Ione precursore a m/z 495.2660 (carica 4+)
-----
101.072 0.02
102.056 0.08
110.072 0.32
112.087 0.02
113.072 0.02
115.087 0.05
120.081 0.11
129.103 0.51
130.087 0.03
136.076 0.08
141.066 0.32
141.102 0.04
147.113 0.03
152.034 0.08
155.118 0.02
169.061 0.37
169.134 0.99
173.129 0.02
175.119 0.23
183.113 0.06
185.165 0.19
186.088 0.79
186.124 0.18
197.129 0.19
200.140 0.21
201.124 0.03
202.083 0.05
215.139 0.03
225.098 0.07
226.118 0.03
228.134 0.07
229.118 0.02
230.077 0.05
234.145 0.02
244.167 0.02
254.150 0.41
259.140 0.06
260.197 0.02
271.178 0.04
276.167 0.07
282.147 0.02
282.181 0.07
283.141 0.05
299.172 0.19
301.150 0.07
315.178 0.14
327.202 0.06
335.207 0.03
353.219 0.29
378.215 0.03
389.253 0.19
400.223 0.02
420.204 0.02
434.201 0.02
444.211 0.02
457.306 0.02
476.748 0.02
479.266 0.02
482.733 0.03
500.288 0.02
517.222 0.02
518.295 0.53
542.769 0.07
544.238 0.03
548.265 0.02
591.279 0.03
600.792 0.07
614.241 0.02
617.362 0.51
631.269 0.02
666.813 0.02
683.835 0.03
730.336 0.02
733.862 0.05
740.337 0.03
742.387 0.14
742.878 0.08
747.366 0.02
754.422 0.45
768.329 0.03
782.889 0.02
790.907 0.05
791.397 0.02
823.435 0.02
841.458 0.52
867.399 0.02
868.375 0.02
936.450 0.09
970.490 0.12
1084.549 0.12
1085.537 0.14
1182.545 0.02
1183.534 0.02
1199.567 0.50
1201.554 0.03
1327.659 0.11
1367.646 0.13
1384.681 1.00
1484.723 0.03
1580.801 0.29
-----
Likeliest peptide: ANLVPVGKDNESHVELTR
Confidence in the match: almost certain, 99%
PTMs: none | Elemental formula: C84H140N26O29 | Error: +3.5 ppm | Bond coverage: 16 of 17
Peak assignments:
ion	m/z
y1	175.119
y2	276.167
y3	389.253
y4	518.295
y5	617.362
y6	754.422
y7	841.458
y8	970.490
y9	1084.549
y9(2+)	542.769
y10	1199.567
y11	1327.659
y12	1384.681
y13(2+)	742.387
y14	1580.801
y14(2+)	790.907
b2	186.088
b3	299.172
y2-17	259.140
y3-18(2+)	186.124
y4-18	500.288
y7-18	823.435
y8-18(2+)	476.748
y10-17	1182.545
y10-18(2+)	591.279
y12-17	1367.646
y12-18(2+)	683.835
y13-17(2+)	733.862
b2-17	169.061
b3-17	282.147
a3	271.178
int VP-28	169.134
int VP	197.129
int NL-28	200.140
int VE-28	201.124
int DN-28	202.083
int LT	215.139
int SH	225.098
int NL	228.134
int VE	229.118
int DN	230.077
int PVG	254.150
int GKD	301.150
int NLV	327.202
int VPVG	353.219
int HVEL	479.266
imm(E)	102.056
imm(H)	110.072
imm(R-17)	112.087

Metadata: Digestion of the proteins employed trypsin. Mass spectrometer used: Q Exactive.